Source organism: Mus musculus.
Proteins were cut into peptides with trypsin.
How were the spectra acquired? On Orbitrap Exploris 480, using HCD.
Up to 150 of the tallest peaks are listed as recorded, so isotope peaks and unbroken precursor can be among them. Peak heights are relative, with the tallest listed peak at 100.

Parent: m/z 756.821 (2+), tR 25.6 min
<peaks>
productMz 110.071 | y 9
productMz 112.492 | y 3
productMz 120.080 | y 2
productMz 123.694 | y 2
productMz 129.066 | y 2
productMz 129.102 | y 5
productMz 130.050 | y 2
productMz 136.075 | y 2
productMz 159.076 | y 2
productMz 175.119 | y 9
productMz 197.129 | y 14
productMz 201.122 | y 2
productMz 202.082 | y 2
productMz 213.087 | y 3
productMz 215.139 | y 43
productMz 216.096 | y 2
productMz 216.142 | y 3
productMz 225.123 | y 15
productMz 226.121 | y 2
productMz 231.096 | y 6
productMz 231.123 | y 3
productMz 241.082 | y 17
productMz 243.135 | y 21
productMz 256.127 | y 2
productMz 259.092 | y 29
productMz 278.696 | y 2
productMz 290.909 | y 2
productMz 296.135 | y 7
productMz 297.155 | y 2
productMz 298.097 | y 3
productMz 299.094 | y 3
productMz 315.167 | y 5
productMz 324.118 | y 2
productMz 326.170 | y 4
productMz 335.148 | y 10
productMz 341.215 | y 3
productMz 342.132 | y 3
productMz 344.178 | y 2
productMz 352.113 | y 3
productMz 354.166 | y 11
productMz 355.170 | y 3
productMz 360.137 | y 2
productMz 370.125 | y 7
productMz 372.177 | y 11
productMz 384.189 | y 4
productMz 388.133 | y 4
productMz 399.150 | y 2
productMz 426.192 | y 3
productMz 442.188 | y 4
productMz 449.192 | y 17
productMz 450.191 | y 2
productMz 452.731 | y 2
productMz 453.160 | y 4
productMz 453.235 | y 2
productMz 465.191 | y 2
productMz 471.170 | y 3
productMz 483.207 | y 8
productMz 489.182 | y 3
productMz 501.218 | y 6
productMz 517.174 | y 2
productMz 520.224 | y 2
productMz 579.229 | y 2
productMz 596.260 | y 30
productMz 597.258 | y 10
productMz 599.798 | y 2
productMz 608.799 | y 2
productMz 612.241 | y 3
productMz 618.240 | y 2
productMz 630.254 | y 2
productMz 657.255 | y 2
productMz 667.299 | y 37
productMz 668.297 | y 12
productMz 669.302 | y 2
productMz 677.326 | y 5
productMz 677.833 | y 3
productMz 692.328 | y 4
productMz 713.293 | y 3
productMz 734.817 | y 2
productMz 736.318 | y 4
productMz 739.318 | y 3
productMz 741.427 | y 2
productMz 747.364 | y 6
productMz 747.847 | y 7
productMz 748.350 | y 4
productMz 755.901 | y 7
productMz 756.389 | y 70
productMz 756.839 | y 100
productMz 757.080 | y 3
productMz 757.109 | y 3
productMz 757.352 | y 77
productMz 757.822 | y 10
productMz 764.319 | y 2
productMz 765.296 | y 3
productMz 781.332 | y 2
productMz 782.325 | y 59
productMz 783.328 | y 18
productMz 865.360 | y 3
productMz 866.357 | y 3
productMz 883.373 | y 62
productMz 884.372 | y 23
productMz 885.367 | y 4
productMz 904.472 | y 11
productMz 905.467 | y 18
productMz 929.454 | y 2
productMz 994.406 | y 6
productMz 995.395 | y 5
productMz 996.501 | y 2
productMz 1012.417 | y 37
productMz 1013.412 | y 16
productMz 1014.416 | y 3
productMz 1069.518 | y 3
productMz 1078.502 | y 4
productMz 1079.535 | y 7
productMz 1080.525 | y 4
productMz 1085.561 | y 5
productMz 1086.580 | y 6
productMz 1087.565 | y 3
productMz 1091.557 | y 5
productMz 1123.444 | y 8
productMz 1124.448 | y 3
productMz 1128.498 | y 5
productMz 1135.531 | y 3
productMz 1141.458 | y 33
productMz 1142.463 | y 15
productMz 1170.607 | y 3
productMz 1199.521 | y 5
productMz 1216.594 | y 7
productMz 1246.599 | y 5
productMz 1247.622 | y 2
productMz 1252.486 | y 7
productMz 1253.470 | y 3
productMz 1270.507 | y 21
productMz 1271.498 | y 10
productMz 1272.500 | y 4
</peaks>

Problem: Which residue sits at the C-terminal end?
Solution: Arginine, i.e. R.

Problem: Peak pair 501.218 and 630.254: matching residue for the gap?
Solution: A gap of 129.036 fits glutamate (E), residue mass 129.043.

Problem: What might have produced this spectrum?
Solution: ELEEETN(deam)AFNC(cam)R (0.99)

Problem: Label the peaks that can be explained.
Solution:
  883.373 y7
  782.325 y6
  215.139 a2
  1012.417 y8
  667.299 y5
  1141.458 y9
  596.260 y4
  259.092 EE internal
  884.372 y7 iso1
  1270.507 y10
  243.135 b2
  783.328 y6 iso1
  241.082 EE-H2O internal
  449.192 y3
  1013.412 y8 iso1
  225.123 b2-H2O
  1142.463 y9 iso1
  668.297 y5 iso1
  372.177 b3
  354.166 b3-H2O
  335.148 y2
  597.258 y4 iso1
  175.119 y1
  483.207 b4-H2O
  1123.444 y9-H2O
  370.125 EEE-H2O internal
  1252.486 y10-H2O
  501.218 b4
  994.406 y8-H2O
  231.096 ET internal
  995.395 y8-NH3
  388.133 EEE internal
  442.188 y7++
  865.360 y7-H2O
  866.357 y7-H2O iso1
  713.293 b6-H2O
  765.296 y6-NH3
  216.142 a2 iso1
  213.087 ET-H2O internal
  1124.448 y9-H2O iso1
  1014.416 y8 iso2
  1253.470 y10-NH3
  355.170 b3-H2O iso1
  489.182 EEET internal
  450.191 y3 iso1
  630.254 b5
  120.080 imm. F
  669.302 y5 iso2
  344.178 a3
  579.229 y4-NH3

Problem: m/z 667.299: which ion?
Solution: m/z 667.299 = y5; the last 5 residues (AFNCR), charge 1+.

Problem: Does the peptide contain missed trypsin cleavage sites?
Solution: Count: 0.

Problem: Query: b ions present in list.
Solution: b2, b3, b4 and b5.